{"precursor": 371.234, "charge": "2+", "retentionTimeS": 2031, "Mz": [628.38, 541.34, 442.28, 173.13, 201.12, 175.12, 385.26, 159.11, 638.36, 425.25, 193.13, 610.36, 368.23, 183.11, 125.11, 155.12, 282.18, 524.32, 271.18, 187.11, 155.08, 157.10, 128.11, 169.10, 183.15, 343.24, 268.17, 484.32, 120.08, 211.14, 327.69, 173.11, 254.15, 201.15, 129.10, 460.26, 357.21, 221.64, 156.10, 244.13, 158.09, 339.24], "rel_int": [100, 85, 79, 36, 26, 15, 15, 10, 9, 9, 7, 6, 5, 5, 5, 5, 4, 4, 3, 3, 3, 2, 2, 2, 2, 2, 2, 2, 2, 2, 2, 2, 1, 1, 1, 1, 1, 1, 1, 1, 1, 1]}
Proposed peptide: LSVGPLR
Assignment confidence: 0.98
PTMs: none
Calculated monoisotopic mass: 740.4545 Da
Explained intensity: 91%
Cleavages seen: 5 of 6
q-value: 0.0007
Stretches of unproven order: P5-L6
Explained peaks: {"internal-VG-28": 129.10, "internal-GP": 155.08, "internal-VG": 157.10, "y1-17": 158.09, "internal-SV-28": 159.11, "internal-SV-18": 169.10, "a2": 173.13, "y1": 175.12, "b2-18": 183.11, "internal-PL-28": 183.15, "internal-SV": 187.11, "b2": 201.12, "internal-PL": 211.14, "y4^2": 221.64, "internal-SVG": 244.13, "internal-VGP": 254.15, "internal-GPL": 268.17, "y5^2": 271.18, "b3-18": 282.18, "b4": 357.21, "y3-17": 368.23, "y3": 385.26, "y4-17": 425.25, "y4": 442.28, "y5-17": 524.32, "y5": 541.34, "y6-18": 610.36, "y6": 628.38}

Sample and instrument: The study covers Homo sapiens and Mus musculus. Sample details: strain: C57BL/6; material: cerebellum; genotype: Sacs knockout; extract: whole tissue lysate (8 M urea); method: Orbitrap Exploris 480. Enzyme: trypsin. Fragmented using HCD.